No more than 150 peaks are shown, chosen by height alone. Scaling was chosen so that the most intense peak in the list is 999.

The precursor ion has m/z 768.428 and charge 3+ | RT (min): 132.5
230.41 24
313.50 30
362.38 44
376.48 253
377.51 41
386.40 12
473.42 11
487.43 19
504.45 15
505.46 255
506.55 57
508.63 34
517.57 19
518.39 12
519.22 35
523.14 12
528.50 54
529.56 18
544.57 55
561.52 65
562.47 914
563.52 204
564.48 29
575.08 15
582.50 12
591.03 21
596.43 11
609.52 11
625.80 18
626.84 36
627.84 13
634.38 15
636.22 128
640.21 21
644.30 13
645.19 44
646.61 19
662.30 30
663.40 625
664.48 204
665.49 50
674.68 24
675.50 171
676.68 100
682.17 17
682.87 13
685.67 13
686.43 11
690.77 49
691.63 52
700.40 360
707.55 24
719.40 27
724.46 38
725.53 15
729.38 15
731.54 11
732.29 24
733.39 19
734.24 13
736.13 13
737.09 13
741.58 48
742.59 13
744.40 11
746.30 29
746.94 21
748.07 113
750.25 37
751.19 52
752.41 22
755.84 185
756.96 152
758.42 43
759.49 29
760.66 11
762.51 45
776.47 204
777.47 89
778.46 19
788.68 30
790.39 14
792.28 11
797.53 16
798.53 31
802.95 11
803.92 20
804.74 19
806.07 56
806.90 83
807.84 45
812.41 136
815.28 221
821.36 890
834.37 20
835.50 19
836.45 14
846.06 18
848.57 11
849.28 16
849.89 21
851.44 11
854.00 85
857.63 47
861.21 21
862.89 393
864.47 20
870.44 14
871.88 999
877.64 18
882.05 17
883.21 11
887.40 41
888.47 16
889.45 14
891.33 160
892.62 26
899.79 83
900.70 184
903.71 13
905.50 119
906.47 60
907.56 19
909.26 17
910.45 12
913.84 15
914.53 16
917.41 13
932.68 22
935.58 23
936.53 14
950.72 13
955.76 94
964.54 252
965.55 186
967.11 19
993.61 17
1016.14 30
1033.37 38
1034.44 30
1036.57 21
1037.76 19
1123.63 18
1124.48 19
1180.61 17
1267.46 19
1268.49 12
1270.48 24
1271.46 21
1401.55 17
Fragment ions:
y1 +K(+229.16)	376.48
y2 +E	505.46
y4 +TG	663.40
y5 +L	776.47
y6 +E	905.50
y8++ +FQ	591.03
y12++	815.28
b4	675.50
b6 +PY	935.58
b7 +T	1036.57
b9++ +SF	636.22
b12++ +QEL	821.36
b13++ +T	871.88
b14++ +G	899.79
b15++ +E	964.54
b14-H2O++	891.33
b15-H2O++	955.76
y3 or b8++	562.47
b12-H2O++ or b12-NH3++	812.41
b13-H2O++ or b13-NH3++	862.89
y1 iso1	377.51
y2 iso1	506.55
y4 iso1	664.48
y5 iso1	777.47
y6 iso1	906.47
b6 iso1	936.53
Potential peptides:
1. FGLK(+229.16)PYTSFQELTGEK(+229.16) (99%)
PTMs: a TMT 6/10/11-plex tag on K4 and a TMT 6/10/11-plex tag on K16
Formula: C102[13C]8H169N21[15N]2O30
Matched intensity: 60%
Backbone bonds with an ion: 11 of 15
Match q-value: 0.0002
Source protein: Prostaglandin G/H synthase 1 (Ptgs1, P22437)
Protein positions: 472-487

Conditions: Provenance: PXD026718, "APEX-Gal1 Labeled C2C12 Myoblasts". The biological material was derived from Mus musculus. The sample: strain: C2C12; material: myoblast cells; treatment: APEX-galectin-1 proximity labeling; extract: streptavidin enrichment of biotinylated proteins. The sample was digested using trypsin. Which instrument and fragmentation? Orbitrap Fusion and CID. Low-resolution MS/MS; allow 0.5 m/z on fragment masses.